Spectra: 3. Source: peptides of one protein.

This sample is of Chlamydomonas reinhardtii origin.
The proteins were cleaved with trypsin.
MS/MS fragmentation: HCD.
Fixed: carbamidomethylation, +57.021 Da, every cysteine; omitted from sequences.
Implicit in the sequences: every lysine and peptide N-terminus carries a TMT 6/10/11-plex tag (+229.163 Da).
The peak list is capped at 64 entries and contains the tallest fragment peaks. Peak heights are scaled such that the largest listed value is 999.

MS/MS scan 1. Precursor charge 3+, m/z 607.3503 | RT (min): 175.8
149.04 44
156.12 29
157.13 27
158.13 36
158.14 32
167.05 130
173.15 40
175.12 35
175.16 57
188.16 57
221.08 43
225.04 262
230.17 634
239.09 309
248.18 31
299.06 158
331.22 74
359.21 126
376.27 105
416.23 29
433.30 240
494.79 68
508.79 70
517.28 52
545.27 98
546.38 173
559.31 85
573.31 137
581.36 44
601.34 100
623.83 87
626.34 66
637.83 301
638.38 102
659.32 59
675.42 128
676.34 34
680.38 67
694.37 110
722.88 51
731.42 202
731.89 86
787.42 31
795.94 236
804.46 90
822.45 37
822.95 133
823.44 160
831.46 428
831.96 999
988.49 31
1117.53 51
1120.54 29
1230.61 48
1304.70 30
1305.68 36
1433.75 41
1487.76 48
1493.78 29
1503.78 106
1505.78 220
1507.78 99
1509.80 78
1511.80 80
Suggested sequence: EGENKEEIGK [99%]
Fragment ions: intact tag 230.17, a1+ 331.22, b1+ 359.21, y1+ 376.27, b2+ 416.23, y2+ 433.30, b5++ 508.79, a3+ 517.28, b3+ 545.27, y3+ 546.38, b6++ 573.31, y6++ 581.36, precursor-H2O+++ 601.34, b7++ 637.83, y7++ 638.38, b4+ 659.32, y4+ 675.42, b8++ 694.37, b9++ 722.88, y9++ 731.42, y5+ 804.46

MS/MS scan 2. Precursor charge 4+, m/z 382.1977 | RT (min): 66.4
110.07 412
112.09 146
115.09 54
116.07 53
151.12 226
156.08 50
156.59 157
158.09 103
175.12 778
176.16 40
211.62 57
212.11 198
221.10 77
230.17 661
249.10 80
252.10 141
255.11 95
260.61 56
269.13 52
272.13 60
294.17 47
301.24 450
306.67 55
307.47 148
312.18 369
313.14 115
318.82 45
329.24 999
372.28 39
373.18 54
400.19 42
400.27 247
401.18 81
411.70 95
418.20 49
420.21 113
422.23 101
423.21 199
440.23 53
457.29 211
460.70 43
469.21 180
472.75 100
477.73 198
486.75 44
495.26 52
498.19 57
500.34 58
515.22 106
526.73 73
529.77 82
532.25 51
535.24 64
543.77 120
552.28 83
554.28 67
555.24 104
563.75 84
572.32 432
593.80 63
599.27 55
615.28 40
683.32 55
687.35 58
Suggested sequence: VAGDDRENQHR [99%]
Fragment ions: imm. H 110.07, imm. R-NH3 112.09, y2++ 156.59, y1-NH3+ 158.09, y1+ 175.12, y3-NH3++ 212.11, intact tag 230.17, y4-NH3++ 269.13, int. DR 272.13, y2-H2O+ 294.17, a1+ 301.24, y2+ 312.18, y7+++ 318.82, b1+ 329.24, a2+ 372.28, int. REN 400.19, b2+ 400.27, int. DRE 401.18, y6-NH3++ 411.70, y6++ 420.21, b6++ 422.23, y3-NH3+ 423.21, y3+ 440.23, b3+ 457.29, y7-NH3++ 469.21, y7++ 477.73, b7++ 486.75, int. DREN 515.22, y8-NH3++ 526.73, y8++ 535.24, b8++ 543.77, y4+ 554.28, y9-NH3++ 555.24, y9++ 563.75, b4+ 572.32, y10++ 599.27, y5+ 683.32, b5+ 687.35

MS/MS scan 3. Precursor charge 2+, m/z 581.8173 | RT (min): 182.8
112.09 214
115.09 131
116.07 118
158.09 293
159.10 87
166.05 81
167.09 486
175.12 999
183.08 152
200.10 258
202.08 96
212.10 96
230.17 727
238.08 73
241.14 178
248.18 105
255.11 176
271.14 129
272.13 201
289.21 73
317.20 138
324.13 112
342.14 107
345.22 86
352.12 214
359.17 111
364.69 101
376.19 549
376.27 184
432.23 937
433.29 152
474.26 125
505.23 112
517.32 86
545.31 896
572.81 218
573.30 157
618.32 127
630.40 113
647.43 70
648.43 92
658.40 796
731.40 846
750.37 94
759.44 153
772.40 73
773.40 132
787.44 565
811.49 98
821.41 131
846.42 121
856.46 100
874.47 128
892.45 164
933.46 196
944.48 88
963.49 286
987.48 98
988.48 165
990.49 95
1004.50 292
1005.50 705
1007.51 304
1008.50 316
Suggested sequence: SDLLESNR [99%]
Fragment ions: imm. R-NH3 112.09, y1-NH3+ 158.09, y1+ 175.12, int. SN 202.08, intact tag 230.17, y2-NH3+ 272.13, a1+ 289.21, b1+ 317.20, y3-NH3+ 359.17, y3+ 376.19, b2+ 432.23, y4+ 505.23, a3+ 517.32, b3+ 545.31, precursor-H2O++ 572.81, precursor-NH3++ 573.30, y5+ 618.32, a4+ 630.40, b4+ 658.40, y6+ 731.40, a5+ 759.44, b5+ 787.44, b6-H2O+ 856.46, b6+ 874.47

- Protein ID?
  Dynein regulatory complex protein 1 (DRC1, P0DL09).

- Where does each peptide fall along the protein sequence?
  EGENKEEIGK (38-47), VAGDDRENQHR (75-85), SDLLESNR (210-217).

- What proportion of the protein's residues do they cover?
  29 of its 698 residues (4%).